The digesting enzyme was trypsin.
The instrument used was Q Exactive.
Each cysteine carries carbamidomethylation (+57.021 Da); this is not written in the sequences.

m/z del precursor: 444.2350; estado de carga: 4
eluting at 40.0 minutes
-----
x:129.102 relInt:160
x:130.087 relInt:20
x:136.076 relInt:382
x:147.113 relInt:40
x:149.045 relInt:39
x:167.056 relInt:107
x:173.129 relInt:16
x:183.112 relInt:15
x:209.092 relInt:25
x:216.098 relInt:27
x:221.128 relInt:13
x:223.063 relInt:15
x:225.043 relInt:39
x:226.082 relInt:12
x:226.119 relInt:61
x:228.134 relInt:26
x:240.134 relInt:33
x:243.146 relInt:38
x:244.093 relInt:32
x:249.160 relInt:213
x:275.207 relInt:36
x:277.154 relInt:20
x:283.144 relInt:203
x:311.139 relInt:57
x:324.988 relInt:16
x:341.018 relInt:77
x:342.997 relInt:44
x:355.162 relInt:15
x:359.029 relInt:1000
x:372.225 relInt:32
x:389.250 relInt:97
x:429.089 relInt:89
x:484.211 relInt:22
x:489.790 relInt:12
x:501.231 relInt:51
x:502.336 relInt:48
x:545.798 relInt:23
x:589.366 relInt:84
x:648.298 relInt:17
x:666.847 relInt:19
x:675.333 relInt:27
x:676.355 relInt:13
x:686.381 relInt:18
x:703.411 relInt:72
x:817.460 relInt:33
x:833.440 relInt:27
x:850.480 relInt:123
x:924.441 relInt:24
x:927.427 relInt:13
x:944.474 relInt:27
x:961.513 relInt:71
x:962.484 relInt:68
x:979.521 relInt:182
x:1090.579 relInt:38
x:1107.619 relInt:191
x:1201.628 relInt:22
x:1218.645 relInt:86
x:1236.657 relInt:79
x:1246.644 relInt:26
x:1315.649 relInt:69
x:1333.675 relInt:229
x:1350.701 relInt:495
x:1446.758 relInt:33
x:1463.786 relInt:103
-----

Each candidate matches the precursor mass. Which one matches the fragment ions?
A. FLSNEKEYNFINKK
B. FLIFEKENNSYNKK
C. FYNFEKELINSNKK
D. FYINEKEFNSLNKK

D.

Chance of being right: 99%
Ions assigned: 147.11 is y1, 275.21 is y2, 389.25 is y3, 502.34 is y4, 589.37 is y5, 703.41 is y6, 850.48 is y7, 979.52 is y8, 1107.62 is y9, 1236.66 is y10, 1350.70 is y11, 1463.79 is y12, 311.14 is b2, 924.44 is b7, 129.10 is y1-H2O, 130.09 is y1-NH3, 372.23 is y3-NH3, 686.38 is y6-NH3, 961.51 is y8-H2O, 545.80 is y9-NH3++, 1218.65 is y10-H2O, 1333.68 is y11-NH3, 666.85 is y11-H2O++, 1446.76 is y12-NH3, 283.14 is a2, 216.10 is internal NE-CO, 226.08 is internal NE-H2O, 228.13 is internal IN, 243.15 is internal NK, 244.09 is internal NE, 249.16 is internal YI-CO, 277.15 is internal YI, 501.23 is internal NEKE, 136.08 is imm. Y